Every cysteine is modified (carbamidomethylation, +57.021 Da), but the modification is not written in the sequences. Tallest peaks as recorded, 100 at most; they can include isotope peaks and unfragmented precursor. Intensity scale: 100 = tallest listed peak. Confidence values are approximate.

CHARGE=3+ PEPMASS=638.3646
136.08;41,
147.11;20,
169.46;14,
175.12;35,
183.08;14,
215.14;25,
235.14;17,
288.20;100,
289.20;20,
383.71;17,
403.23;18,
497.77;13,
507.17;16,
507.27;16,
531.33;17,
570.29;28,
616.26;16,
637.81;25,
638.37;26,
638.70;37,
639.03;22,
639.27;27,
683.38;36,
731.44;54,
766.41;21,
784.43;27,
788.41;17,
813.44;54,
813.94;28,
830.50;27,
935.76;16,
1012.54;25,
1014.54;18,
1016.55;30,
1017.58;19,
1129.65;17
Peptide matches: {"QRGEVLTLDAVTVKDIR": 0.99}
Modified residues: none; Molecular formula: C82H145N25O27; Monoisotopic mass: 1912.0742 Da; Matched intensity: 59%; Backbone bonds with an ion: 11 of 16; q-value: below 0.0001; Source protein: Carbohydrate ABC transporter (ATP-binding protein) (BATR1942_13625, A0ABN3ZH58); Position in protein: 252-268; Taxon: Bacillus atrophaeus; Order taken from the database: Q1-V5, T12-V13
Fragment assignments: y2 288.20, y6 731.44, b15^2+ 813.44, b6 683.38, y1 175.12, y9 1016.55, b5 570.29, y7 830.50, b7 784.43, int LT 215.14, b9 1012.54, b7-H2O 766.41, y2 isotope 289.20, y3 403.23, y10 1129.65, y4 531.33, b7-H2O^2+ 383.71, b9-H2O^2+ 497.77

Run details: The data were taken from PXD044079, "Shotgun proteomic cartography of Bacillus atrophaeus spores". Sample organism: Bacillus atrophaeus ATCC 9372. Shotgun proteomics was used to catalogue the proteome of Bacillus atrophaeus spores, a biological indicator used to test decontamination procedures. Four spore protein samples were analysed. Sample conditions: strain: ATCC 9372; material: spores; extract: SDS-PAGE single band, trypsin digest. Digestion was done with trypsin. Measurements were performed with Q Exactive HF as the instrument.